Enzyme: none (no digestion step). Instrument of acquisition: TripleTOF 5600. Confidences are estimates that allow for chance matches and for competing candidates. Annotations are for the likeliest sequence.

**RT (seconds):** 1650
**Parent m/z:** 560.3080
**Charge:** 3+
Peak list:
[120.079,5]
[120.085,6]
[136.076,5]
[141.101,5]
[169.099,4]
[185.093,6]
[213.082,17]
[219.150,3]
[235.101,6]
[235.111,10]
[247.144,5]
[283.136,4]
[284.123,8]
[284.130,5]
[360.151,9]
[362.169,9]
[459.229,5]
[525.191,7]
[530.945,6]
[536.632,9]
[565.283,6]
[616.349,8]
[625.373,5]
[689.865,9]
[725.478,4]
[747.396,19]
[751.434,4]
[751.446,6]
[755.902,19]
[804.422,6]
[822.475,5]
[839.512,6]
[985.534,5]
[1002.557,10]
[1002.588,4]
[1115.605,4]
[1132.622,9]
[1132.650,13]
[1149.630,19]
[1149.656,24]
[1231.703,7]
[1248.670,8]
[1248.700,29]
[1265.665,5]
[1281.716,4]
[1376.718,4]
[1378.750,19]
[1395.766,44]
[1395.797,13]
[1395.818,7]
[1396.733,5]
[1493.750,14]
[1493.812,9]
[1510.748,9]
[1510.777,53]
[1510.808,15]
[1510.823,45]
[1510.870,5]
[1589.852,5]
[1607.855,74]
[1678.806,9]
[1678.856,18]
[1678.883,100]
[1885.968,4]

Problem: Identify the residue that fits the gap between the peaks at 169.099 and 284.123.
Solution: The residue mass of aspartate (D) is 115.027, which matches the gap of 115.024.

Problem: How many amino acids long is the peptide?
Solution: Its length is 14 residues.

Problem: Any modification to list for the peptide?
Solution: No, none.

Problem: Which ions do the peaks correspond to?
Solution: 1607.855 (y13) | 1510.823 (y12) | 1248.700 (y10) | 1149.656 (y9) | 755.902 (y12++) | 747.396 (y12-NH3++) | 1378.750 (y11-NH3) | 1395.797 (y11) | 1132.622 (y9-NH3) | 1493.812 (y12-NH3) | 362.169 (int(DFV)) | 284.123 (b3) | 616.349 (y10-NH3++) | 1231.703 (y10-NH3) | 839.512 (y7) | 751.446 (y6-NH3) | 136.076 (immonium Y) | 120.079 (immonium F) | 1589.852 (y13-H2O) | 141.101 (a2) | 1002.588 (y8) | 169.099 (b2)

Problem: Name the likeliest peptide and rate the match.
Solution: APDFVFYAPRLRIN
Estimated probability: 0.99

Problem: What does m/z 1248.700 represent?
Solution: m/z 1248.700: y10, the last 10 residues (VFYAPRLRIN), charge 1+.

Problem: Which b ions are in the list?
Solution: b2 and b3.

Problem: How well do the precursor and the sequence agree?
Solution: The computed m/z is 560.3070; the error is therefore +1.8 ppm.